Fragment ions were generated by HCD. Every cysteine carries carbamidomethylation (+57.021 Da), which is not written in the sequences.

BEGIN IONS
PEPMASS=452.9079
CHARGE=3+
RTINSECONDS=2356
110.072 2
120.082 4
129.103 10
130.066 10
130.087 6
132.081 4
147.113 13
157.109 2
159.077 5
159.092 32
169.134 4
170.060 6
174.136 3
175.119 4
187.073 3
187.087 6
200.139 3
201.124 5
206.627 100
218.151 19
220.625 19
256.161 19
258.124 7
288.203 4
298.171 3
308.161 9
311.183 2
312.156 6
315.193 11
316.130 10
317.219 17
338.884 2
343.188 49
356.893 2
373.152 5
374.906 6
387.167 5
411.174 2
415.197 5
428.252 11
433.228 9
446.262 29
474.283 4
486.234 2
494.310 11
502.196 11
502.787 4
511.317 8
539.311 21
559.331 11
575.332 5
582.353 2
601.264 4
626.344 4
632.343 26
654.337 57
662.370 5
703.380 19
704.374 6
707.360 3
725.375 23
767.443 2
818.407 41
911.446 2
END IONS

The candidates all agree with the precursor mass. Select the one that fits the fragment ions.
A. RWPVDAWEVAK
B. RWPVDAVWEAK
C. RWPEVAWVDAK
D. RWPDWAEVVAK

Candidate A. Ion types: b and y; matched: 12 for A, 10 for B, 4 for C and 5 for D.

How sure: 0.99
Ions assigned: y1-H2O = 129.103, y1-NH3 = 130.087, y1 = 147.113, internal DA-CO = 159.077, immonium W = 159.092, internal DA = 187.073, y2-H2O = 200.139, y2-NH3 = 201.124, y2 = 218.151, b3^2+ = 220.625, internal AW = 258.124, y5-NH3^2+ = 308.161, internal PVD = 312.156, a2 = 315.193, internal WE = 316.130, y3 = 317.219, b2 = 343.188, internal DAW = 373.152, internal AWE = 387.167, internal WEV = 415.197, y4-H2O = 428.252, y4 = 446.262, internal AWEV = 486.234, internal DAWE = 502.196, a4 = 511.317, b4 = 539.311, a5 = 626.344, y5 = 632.343, b5 = 654.337, y6 = 703.380, b6-H2O = 707.360, b6 = 725.375, y7 = 818.407